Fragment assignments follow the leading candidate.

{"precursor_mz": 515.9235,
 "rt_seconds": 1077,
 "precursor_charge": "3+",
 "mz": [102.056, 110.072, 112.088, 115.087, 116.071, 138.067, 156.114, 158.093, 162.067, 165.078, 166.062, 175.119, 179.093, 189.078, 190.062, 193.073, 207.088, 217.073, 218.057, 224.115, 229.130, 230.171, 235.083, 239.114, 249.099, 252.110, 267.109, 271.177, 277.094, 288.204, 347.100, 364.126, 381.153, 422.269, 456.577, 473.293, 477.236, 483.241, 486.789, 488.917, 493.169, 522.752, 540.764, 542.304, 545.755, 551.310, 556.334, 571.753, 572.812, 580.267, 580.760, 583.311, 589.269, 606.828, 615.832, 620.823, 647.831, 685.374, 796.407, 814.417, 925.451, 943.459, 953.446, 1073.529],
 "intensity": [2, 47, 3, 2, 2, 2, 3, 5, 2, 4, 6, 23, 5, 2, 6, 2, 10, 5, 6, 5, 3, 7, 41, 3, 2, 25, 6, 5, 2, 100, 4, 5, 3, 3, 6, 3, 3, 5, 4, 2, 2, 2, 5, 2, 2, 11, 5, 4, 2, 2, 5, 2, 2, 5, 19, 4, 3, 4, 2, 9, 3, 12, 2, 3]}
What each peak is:
mz,ion
288.204,y2+
110.072,immonium H
235.083,b2-NH3+
252.110,b2+
175.119,y1+
615.832,y8-CH4SO++
551.310,y7-CH4SO++
230.171,tag ion
267.109,internal HE
271.177,y2-NH3+
224.115,a2+
364.126,b3-NH3+
158.093,y1-NH3+
381.153,b3+
647.831,y8++
239.114,internal HE-CO
473.293,internal K(+229.16)D
112.088,immonium R-NH3
493.169,b4-NH3+
102.056,immonium E
583.311,y7++
249.099,internal HE-H2O
Putative peptide: NHEEEM(+15.99)K(+229.16)DLR
Certainty: 45%
Measured neutral mass: 1544.749 Da

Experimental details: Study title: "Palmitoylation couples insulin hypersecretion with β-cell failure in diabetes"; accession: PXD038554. Species of origin: Mus musculus. Sample details: material: pancreatic islets; extract: acyl-RAC palmitoylated protein enrichment. The protease used was trypsin. These spectra were measured on Q Exactive HF.